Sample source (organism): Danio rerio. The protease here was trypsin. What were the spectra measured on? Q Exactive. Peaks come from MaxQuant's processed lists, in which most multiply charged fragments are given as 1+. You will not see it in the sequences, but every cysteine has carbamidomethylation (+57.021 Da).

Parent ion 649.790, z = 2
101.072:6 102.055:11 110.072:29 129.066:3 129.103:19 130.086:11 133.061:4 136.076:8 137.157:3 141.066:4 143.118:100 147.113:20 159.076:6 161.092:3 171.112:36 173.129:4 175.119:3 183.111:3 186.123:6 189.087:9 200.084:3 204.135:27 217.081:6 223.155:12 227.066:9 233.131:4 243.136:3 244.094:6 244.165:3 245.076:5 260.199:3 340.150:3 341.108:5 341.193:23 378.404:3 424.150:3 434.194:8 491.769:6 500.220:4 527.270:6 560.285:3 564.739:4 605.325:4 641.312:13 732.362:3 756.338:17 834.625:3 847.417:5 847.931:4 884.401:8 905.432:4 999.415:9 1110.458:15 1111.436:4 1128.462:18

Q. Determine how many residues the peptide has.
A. 11 amino acid residues.

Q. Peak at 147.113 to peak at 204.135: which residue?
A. A residue mass of 57.021, that of glycine (G), matches the observed gap of 57.022.

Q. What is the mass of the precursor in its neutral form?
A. Applying (m/z − 1.00728) × 2 yields 1297.565 Da.

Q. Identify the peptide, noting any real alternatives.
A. GIEDQDNWHGK (99%)

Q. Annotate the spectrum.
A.
a2	143.12
b2	171.11
imm H	110.07
y2	204.14
y3	341.19
y1	147.11
y1-H2O	129.10
y9	1128.46
y6	756.34
y9-H2O	1110.46
y5	641.31
y1-NH3	130.09
imm E	102.06
internal-ED-H2O	227.07
y8	999.42
y7-NH3++	434.19
y7	884.40
y2-H2O	186.12
internal-ED-CO	217.08
y4	527.27
internal-DQ	244.09
imm Q	101.07
internal-ED	245.08
y9++	564.74
y9-NH3	1111.44
y8++	500.22

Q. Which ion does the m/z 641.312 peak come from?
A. That's y5 at m/z 641.312, in other words the last 5 residues (NWHGK), charge 1+.

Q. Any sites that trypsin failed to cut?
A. The peptide contains none.

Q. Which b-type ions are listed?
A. b2.

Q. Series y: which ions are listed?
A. y1, y2, y3, y4, y5, y6, y7, y8 and y9.